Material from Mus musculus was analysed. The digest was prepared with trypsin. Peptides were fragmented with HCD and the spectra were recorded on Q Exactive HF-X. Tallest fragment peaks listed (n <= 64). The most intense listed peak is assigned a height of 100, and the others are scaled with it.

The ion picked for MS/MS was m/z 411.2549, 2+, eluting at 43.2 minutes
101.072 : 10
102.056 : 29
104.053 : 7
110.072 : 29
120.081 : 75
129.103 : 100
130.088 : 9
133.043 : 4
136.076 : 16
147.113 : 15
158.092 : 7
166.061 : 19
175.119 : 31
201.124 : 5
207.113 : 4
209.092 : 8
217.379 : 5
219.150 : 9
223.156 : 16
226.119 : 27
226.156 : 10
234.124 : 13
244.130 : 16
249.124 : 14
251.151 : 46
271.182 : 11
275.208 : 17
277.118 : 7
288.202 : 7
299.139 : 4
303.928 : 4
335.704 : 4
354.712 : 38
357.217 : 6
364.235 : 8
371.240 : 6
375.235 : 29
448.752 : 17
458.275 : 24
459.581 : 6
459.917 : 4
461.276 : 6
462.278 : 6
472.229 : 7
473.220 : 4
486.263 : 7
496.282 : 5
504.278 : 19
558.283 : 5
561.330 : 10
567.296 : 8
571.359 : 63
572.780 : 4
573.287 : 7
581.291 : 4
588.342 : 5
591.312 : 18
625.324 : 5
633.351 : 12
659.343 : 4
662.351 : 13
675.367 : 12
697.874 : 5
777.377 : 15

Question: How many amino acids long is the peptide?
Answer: Residue count: 7.

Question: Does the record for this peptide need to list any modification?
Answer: None to report.

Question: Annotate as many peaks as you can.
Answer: H immonium = 110.072 | y1-NH3+ = 158.092 | y1+ = 175.119 | a2+ = 223.156 | b2+ = 251.151 | y6++ = 354.712 | b3+ = 364.235 | y3+ = 371.240 | y4+ = 458.275 | y5+ = 571.359

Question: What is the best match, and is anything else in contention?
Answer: LHLSPVR (confidence 98%)

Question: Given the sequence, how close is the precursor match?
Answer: The error is +4.0 ppm relative to the theoretical m/z of 411.2532.

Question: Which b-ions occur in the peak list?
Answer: b2 and b3.